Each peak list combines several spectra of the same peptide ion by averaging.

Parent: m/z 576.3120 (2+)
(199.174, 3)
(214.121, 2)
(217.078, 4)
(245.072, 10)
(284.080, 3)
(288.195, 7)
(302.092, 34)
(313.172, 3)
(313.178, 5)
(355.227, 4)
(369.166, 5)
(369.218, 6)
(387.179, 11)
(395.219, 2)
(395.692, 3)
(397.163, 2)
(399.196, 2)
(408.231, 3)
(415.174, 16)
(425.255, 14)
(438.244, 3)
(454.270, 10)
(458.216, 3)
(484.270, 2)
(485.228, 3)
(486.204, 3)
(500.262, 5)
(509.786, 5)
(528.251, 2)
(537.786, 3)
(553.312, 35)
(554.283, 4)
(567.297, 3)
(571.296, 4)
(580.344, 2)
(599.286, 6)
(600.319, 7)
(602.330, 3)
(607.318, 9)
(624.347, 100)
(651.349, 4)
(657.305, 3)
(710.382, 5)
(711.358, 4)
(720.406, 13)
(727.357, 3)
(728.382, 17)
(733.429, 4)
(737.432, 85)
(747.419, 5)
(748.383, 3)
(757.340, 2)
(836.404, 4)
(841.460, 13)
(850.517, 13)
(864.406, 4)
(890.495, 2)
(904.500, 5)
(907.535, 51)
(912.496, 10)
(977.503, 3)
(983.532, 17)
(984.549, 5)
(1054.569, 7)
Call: DEGLLAQHLR (confidence 99%)
Elemental formula: C49H82N16O16
Explained intensity: 75%
Bond coverage: 8 of 9
Residues whose order the peaks leave open: D1-E2
Interpreted peaks: y_2 +LR 288.195 | y_3 +H 425.255 | y_4 +Q 553.312 | y_5 +A 624.347 | y_6 +L 737.432 | y_6++ 369.218 | y_7 +L 850.517 | y_8 +G 907.535 | y_8++ 454.270 | b_2 +DE 245.072 | b_3 +G 302.092 | b_4 +L 415.174 | b_5 +L 528.251 | b_6 +A 599.286 | b_7 +Q 727.357 | b_8 +H 864.406 | b_9 +L 977.503 | y_3-NH3 408.231 | y_5-NH3 607.318 | y_6-NH3 720.406 | y_8-NH3 890.495 | y_9-H2O++ 509.786 | b_3-H2O 284.080 | b_4-H2O 397.163 | a_2 217.078 | a_4 387.179 | a_5 500.262 | a_6 571.296 | a_8 836.404 | precursor-H2O++ 567.297 | int(LAQ) 313.178 | int(GLLA) 355.227

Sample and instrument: Species of origin: Zea mays. Ion dissociation was performed by CID.